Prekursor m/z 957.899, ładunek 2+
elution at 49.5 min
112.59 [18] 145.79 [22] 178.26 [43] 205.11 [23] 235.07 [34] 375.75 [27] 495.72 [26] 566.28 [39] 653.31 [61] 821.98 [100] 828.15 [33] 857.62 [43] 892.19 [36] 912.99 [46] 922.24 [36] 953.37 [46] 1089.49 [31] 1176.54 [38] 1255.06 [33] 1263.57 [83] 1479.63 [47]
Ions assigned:
* 1263.57 = y13
* 653.31 = y7
* 1479.63 = y15
* 566.28 = y6
* 1176.54 = y12
* 235.07 = b2
* 1089.49 = y11
Leading candidate: SM[Oxidation]NSSESSTTSFSSGSTSK
Conf.: highly likely
Other contenders: none
PTMs: oxidation on M2 | Monoisotopic mass: 1913.7796 Da | Matched intensity: 38% | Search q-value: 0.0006 | Neutral mass: 1913.783 Da

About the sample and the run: Conditions of this sample: organism: Saccharomyces cerevisiae. Enzyme: trypsin. Which fragmentation method? HCD.